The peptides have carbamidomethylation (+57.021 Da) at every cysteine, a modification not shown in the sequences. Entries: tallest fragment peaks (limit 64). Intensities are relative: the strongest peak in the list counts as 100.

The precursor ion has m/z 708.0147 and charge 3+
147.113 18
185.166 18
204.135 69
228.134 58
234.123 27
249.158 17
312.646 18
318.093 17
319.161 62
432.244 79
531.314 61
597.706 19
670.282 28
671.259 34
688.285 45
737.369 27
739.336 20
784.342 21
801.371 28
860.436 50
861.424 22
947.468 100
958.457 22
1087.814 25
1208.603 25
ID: TGANENTIINFSDDVVIDGK
ID confidence: 99%
Runners-up: none
Mods: none
Calculated monoisotopic mass: 2121.0226 Da
Bonds covered: 9 of 19
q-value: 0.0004
Fragment assignments: 947.468 = y9, 432.244 = y4, 204.135 = y2, 319.161 = y3, 531.314 = y5, 228.134 = int(IN), 860.436 = y8, 688.285 = b7, 671.259 = b7-NH3, 801.371 = b8, 670.282 = b7-H2O, 784.342 = b8-NH3, 147.113 = y1, 318.093 = int(SDD)

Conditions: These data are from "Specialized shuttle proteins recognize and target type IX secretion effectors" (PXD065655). The sample analysed here came from Flavobacterium johnsoniae. Sample conditions: strain: CJ1827 (streptomycin-resistant derivative of ATCC 17061); material: cell lysate; medium: Casitone Yeast Extract (CYE); extract: anti-GFP co-immunoprecipitation after DSSO cross-linking. Proteolytic enzyme: trypsin. Instrument for these spectra: Q Exactive Plus. Fragment m/z values are singly charged equivalents where a charge could be assigned, and as recorded otherwise.